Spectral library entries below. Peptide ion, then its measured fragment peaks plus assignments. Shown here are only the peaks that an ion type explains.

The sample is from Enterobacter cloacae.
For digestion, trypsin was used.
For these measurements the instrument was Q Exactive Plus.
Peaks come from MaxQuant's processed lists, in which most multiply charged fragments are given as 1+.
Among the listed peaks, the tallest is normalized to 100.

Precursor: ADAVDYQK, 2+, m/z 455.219
72.082 52 imm. V
84.045 13 imm. Q-17
84.082 32 imm. K-17
88.040 6 imm. D
101.072 18 imm. Q
129.103 64 y1-18
130.087 13 y1-17
136.076 16 imm. Y
143.118 33 internal-AV-28
147.113 30 y1
159.077 79 a2
171.113 14 internal-AV
187.072 100 b2
230.115 7 a3
240.099 6 b3-18
251.102 13 internal-DY-28
257.161 14 y2-18
258.109 38 b3
258.146 23 y2-17
275.172 22 y2
279.098 10 internal-DY
286.140 18 internal-DAV
292.129 12 internal-YQ
401.171 5 internal-DAVD
421.205 9 y3-17
438.237 38 y3
536.233 9 y4-17
553.263 89 y4
652.332 55 y5
723.369 75 y6
838.397 26 y7
Confidence in the match: 99%

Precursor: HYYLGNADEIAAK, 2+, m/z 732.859
102.056 6 imm. E
110.072 100 imm. H
129.103 26 y1-18
130.087 10 y1-17
136.076 67 imm. Y
147.113 22 y1
200.140 6 y2-18
201.125 6 y2-17
218.151 22 y2
273.136 73 a2
289.188 21 y3
301.131 78 b2
446.184 38 b3-18
464.195 23 b3
531.313 11 y5
577.278 10 b4
723.854 6 precursor-18^2
888.445 21 y9
934.406 12 b8
1001.534 23 y10
1063.451 34 b9
1164.596 68 y11
1176.534 6 b10
1327.662 13 y12
Confidence in the match: 99%